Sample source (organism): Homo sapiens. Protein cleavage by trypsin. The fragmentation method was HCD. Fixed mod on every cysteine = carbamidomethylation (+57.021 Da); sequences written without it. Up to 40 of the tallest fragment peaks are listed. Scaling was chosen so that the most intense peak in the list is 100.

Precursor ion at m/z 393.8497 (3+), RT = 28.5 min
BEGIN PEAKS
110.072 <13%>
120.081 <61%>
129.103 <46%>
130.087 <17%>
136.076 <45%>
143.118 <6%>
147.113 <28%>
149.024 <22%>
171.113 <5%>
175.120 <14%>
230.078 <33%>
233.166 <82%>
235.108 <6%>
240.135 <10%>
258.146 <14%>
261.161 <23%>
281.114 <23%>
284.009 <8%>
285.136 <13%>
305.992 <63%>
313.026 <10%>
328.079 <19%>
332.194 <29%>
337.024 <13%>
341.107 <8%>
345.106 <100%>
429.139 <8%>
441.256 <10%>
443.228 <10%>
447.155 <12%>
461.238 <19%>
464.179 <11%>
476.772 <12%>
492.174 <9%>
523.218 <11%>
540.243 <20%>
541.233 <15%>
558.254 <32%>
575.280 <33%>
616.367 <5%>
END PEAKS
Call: DNDFINEGQK, probability 50%; alternatively DNDFLNEGQK, probability 50%
Peak assignments, assuming the first:
BEGIN PEAKS
110.072 <13%> [unknown]
120.081 <61%> [immonium F]
129.103 <46%> [y1-H2O]
130.087 <17%> [y1-NH3]
136.076 <45%> [unknown]
143.118 <6%> [unknown]
147.113 <28%> [y1]
149.024 <22%> [unknown]
171.113 <5%> [unknown]
175.120 <14%> [unknown]
230.078 <33%> [b2]
233.166 <82%> [int(FI-CO)]
235.108 <6%> [unknown]
240.135 <10%> [unknown]
258.146 <14%> [y2-NH3]
261.161 <23%> [int(FI)]
281.114 <23%> [unknown]
284.009 <8%> [unknown]
285.136 <13%> [unknown]
305.992 <63%> [unknown]
313.026 <10%> [unknown]
328.079 <19%> [b3-NH3]
332.194 <29%> [y3]
337.024 <13%> [unknown]
341.107 <8%> [unknown]
345.106 <100%> [b3]
429.139 <8%> [unknown]
441.256 <10%> [unknown]
443.228 <10%> [y4-H2O]
447.155 <12%> [unknown]
461.238 <19%> [y4]
464.179 <11%> [a4]
476.772 <12%> [unknown]
492.174 <9%> [b4]
523.218 <11%> [unknown]
540.243 <20%> [unknown]
541.233 <15%> [unknown]
558.254 <32%> [y5-NH3]
575.280 <33%> [y5]
616.367 <5%> [unknown]
END PEAKS